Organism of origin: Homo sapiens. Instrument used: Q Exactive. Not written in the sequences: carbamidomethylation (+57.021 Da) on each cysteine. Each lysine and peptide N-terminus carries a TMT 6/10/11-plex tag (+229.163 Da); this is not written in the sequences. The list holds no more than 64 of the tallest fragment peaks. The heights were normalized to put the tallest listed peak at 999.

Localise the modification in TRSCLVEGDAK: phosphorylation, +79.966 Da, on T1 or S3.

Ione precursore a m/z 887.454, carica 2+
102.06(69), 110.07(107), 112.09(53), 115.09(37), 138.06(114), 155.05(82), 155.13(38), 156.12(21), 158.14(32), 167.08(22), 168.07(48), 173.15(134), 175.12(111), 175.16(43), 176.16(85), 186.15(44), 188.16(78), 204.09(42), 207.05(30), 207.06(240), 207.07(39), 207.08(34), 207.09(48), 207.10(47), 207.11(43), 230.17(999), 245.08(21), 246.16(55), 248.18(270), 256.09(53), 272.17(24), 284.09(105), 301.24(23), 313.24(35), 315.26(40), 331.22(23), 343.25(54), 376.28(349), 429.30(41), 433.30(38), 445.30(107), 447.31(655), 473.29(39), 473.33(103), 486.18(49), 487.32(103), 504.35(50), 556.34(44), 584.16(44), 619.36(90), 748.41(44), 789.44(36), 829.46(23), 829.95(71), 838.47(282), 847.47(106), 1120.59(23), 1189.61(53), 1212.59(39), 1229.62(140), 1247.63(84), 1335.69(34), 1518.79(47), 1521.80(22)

Compatible with b1 at 331.22 and b2 at 487.32: S3. Not compatible: T1. The modification is on S3: TRS(+79.97)CLVEGDAK.

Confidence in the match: very high, 99%
Matched peaks:
immonium E	102.06
immonium R-NH3	112.09
cleaved tag	230.17
b1	331.22
y1	376.28
y2-H2O	429.30
y2	447.31
b2	487.32
b3-H3PO4	556.34
y4	619.36
y5	748.41
b5-H3PO4	829.46
p-H3PO4^2+	838.47
y6	847.47
y8	1120.59
y9-H3PO4	1189.61
b9-H3PO4	1229.62